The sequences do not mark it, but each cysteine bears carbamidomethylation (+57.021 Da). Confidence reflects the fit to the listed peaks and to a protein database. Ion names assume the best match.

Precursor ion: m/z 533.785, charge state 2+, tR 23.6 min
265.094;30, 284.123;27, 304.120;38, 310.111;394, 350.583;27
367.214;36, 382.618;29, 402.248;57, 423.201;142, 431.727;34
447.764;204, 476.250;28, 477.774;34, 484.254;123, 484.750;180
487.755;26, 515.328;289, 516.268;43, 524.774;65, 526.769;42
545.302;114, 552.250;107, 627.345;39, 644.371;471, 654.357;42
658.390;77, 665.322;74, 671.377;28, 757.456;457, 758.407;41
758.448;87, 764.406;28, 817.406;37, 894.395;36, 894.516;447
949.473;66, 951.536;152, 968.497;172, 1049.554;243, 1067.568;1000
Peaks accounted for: 402.248 [y3], 515.328 [y4], 644.371 [y5], 757.456 [y6], 894.516 [y7], 447.764 [y7^2], 951.536 [y8], 310.111 [b3], 423.201 [b4], 552.250 [b5], 665.322 [b6], 949.473 [b8], 627.345 [y5-NH3], 524.774 [parent-H2O^2]
Potential peptides:
1) DGHLELQRV (99%)
Chemical formula: C45H75N15O15; Cleavages seen: 7 of 8; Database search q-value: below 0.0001; Protein match: Lipoprotein-releasing system ATP-binding protein LolD 2 (lolD2, Q9A6Z7); Species: Caulobacter vibrioides; Residues the ladder does not order: Q7-R8

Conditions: Species sampled: Caulobacter vibrioides NA1000. Sample details: strain: NA1000; medium: PYE. Proteins were digested with trypsin. Instrument | timsTOF Pro.